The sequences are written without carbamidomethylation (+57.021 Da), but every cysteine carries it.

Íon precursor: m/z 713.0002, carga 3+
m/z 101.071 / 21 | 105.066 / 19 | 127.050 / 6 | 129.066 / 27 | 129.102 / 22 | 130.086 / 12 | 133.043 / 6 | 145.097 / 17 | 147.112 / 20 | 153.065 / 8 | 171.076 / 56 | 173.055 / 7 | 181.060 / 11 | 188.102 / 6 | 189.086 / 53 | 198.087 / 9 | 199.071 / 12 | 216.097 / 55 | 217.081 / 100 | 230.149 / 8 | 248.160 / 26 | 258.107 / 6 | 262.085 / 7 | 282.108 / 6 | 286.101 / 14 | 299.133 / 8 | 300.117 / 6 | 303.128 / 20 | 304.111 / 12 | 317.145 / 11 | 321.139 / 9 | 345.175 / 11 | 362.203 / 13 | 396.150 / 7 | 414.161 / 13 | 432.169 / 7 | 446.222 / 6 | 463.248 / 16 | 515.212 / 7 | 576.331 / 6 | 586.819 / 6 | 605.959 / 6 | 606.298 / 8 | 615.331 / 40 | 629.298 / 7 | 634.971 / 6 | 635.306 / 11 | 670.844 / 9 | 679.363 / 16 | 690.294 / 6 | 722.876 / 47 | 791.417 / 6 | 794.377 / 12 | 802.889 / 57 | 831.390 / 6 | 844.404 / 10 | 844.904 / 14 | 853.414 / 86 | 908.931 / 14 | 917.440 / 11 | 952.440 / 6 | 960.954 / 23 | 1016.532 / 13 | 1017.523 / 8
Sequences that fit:
* TDSQTCSQGRPQSQLTNTK: 99%
Monoisotopic mass: 2135.9866 Da
Mass error: -3.6 ppm
Bond coverage: 15 of 18
Protein's organism: Salmo salar
Order not fixed by the main ion series: T1-D2, P11-Q12, S13-Q14
Peak labels: 147.112 y1+ | 248.160 y2+ | 362.203 y3+ | 463.248 y4+ | 576.331 y5+ | 791.417 y7+ | 1016.532 y9+ | 586.819 y10++ | 615.331 y11++ | 679.363 y12++ | 722.876 y13++ | 802.889 y14++ | 853.414 y15++ | 917.440 y16++ | 960.954 y17++ | 217.081 b2+ | 304.111 b3+ | 432.169 b4+ | 129.102 y1-H2O+ | 130.086 y1-NH3+ | 230.149 y2-H2O+ | 345.175 y3-NH3+ | 446.222 y4-NH3+ | 670.844 y12-NH3++ | 794.377 y14-NH3++ | 844.404 y15-H2O++ | 844.904 y15-NH3++ | 908.931 y16-NH3++ | 952.440 y17-NH3++ | 199.071 b2-H2O+ | 286.101 b3-H2O+ | 414.161 b4-H2O+ | 515.212 b5-H2O+ | 189.086 a2+ | 188.102 int SQ-CO | 198.087 int SQ-H2O | 216.097 int SQ | 262.085 int TC | 299.133 int SQT-H2O | 317.145 int SQT | 101.071 imm. Q | 133.043 imm. C(cam)

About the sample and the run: The analysed material came from Salmo salar. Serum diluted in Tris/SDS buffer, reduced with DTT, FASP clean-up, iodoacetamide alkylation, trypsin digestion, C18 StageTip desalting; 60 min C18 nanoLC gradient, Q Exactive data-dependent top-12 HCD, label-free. Conditions of this sample: material: blood serum. Enzymatic digestion was performed using trypsin. Recorded with HCD fragmentation (instrument: Q Exactive).